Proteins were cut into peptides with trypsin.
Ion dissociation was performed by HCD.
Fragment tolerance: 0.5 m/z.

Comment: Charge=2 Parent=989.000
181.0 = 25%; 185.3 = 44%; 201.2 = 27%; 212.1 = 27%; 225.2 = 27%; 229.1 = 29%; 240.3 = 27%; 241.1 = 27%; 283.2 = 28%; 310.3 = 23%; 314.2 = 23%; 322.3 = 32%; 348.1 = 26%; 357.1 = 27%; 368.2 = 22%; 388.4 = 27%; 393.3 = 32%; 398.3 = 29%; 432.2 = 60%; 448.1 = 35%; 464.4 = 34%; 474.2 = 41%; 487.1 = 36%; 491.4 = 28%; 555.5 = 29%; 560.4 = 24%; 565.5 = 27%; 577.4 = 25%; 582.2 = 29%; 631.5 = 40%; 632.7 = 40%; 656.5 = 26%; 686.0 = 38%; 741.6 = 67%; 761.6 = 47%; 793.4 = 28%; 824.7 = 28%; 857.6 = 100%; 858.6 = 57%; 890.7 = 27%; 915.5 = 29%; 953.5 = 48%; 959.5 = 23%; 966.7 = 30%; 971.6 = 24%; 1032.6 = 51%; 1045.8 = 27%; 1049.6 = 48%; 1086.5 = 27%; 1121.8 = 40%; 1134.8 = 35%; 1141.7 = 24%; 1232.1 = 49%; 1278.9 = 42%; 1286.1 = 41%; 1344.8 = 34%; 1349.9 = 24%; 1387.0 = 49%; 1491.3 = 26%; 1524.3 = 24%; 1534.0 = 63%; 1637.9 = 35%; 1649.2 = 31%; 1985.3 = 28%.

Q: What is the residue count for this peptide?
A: Length: 19 residues.

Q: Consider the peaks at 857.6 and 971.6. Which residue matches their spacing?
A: For a gap of 114.0, the match is asparagine (N), with residue mass 114.0.

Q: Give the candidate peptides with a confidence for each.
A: AGTVDFTSNLNPEATAQIK, 0.99

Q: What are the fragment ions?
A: 857.6 -> y8, 1534.0 -> y14, 858.6 -> y8 13C, 1387.0 -> y13, 953.5 -> y18^2, 761.6 -> b8-H2O, 631.5 -> y6, 388.4 -> y3, 971.6 -> y9, 560.4 -> y5

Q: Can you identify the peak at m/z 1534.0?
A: The ion observed at m/z 1534.0 is y14. It represents the last 14 residues (FTSNLNPEATAQIK), charge 1+.

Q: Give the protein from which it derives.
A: Extracellular solute-binding protein, family 5 (DR_1955, Q9RT14), residues 245 to 263.

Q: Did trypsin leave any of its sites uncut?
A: No, none.

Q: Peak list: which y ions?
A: y3, y5, y6, y8, y9, y13, y14 and y18.